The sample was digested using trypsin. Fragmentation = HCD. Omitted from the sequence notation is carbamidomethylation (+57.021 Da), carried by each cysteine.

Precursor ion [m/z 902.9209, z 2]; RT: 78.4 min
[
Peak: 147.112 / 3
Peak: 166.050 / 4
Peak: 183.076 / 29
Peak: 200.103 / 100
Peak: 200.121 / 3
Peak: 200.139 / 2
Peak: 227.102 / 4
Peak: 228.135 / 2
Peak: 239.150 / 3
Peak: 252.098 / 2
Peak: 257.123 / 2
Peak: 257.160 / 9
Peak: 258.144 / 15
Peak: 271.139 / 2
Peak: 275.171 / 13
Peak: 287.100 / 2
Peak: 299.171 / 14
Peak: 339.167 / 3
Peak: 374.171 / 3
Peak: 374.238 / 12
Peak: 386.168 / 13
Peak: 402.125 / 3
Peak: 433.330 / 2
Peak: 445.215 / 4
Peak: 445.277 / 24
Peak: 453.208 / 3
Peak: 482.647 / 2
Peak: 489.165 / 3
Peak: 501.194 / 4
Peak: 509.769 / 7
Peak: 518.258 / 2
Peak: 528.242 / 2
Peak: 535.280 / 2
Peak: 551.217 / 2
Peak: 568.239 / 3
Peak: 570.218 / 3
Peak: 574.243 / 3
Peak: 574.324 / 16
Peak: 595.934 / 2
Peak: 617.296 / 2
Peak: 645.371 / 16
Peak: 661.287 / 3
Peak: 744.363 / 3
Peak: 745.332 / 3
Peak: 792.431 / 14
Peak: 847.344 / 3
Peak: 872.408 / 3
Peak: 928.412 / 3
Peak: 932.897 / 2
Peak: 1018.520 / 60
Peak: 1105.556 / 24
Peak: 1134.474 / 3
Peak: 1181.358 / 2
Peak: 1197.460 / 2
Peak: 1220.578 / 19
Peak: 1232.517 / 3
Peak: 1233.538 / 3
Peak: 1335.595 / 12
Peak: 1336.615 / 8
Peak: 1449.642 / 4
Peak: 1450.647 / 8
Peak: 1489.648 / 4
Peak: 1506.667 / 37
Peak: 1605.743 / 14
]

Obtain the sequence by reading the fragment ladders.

Precursor m/z 902.9209 at 2+ works out to 1803.827 Da neutral mass.

The y ions, taken from the C-terminus, build up from water plus a proton (19.018):
y1 147.112: +128.094 = K
y2 275.171: +128.059 = Q
y3 374.238: +99.067 = V
y4 445.277: +71.039 = A
y5 574.324: +129.047 = E
y7 792.431: +218.107 = perhaps A + F (order unknown)
y9 1018.520: +226.089 = perhaps E + P (order unknown)
y10 1105.556: +87.036 = S
y11 1220.578: +115.022 = D
y12 1335.595: +115.017 = D
y13 1449.642: +114.047 = N
y14 1506.667: +57.025 = G
y15 1605.743: +99.076 = V
Gap from the last y ion to MH+: 199.09 = perhaps A + Q (order unknown)

Starting from a proton (1.007), the b series reads from the N-terminus:
b2 200.103: +199.096 = perhaps A + Q (order unknown)
b3 299.171: +99.068 = V

These singly charged ions give only part of the sequence: [gap 199.096]VGNDDS[gap 226.089][gap 218.107]EAVQK.

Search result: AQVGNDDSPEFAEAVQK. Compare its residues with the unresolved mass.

199.096 Da is AQ, whose residues add up to 199.096.
226.089 Da is PE, whose residues add up to 226.095.
218.107 Da is FA, whose residues add up to 218.106.
Whole peptide: calculated 1803.828 Da, measured 1803.827.

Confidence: 99%
Peak assignments: [(200.103, "b2"), (1018.520, "y9"), (1506.667, "y14"), (183.076, "b2-NH3"), (1105.556, "y10"), (445.277, "y4"), (1220.578, "y11"), (574.324, "y5"), (258.144, "y2-NH3"), (792.431, "y7"), (1605.743, "y15"), (299.171, "b3"), (275.171, "y2"), (386.168, "VGND internal"), (1335.595, "y12"), (374.238, "y3"), (257.160, "y2-H2O"), (509.769, "y9^2+"), (1449.642, "y13"), (227.102, "PE internal"), (1489.648, "y14-NH3"), (374.171, "PEF internal"), (147.112, "y1"), (402.125, "GNDD internal"), (745.332, "y14-NH3^2+"), (339.167, "b4-NH3"), (568.239, "b6-NH3"), (453.208, "b5-NH3"), (200.139, "QV-CO internal"), (228.135, "QV internal"), (271.139, "VGN internal"), (287.100, "GND internal")]